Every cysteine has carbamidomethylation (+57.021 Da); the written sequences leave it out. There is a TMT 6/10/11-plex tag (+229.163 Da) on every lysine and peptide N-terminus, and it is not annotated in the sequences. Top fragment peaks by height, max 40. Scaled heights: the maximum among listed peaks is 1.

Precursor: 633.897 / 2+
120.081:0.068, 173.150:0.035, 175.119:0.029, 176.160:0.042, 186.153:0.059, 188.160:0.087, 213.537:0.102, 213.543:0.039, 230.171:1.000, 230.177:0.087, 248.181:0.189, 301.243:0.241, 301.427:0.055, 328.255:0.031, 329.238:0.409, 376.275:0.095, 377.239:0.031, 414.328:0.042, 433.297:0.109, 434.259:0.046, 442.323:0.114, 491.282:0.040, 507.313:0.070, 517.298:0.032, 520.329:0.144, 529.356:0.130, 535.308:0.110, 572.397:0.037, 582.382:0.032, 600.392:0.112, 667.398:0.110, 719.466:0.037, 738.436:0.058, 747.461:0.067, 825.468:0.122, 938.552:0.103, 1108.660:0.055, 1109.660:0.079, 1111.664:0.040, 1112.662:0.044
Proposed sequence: VISAFSGK [firm]
Molecular formula: C53[13C]8H101N11[15N]2O15; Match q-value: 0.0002; Precursor neutral mass: 1265.779 Da
Fragment ions: immonium F (120.081), whole tag (230.171), a1 (301.243), b1 (329.238), y1 (376.275), a2 (414.328), y2 (433.297), b2 (442.323), y3 (520.329), b3 (529.356), a4 (572.397), b4-H2O (582.382), b4 (600.392), y4 (667.398), a5 (719.466), y5 (738.436), b5 (747.461), y6 (825.468), y7 (938.552)

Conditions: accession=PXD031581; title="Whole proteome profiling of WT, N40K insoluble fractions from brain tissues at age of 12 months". Sample species: Mus musculus. Conditions of this sample: run type: fraction series; material: hippocampus; time: 12 months of age; extract: RIPA-insoluble fraction (8 M urea, 2% SDS); tmt mix: wild type and N40K transgenic; fraction: 36. The proteins had been digested by trypsin. MS instrument: Q Exactive HF | fragmentation: HCD.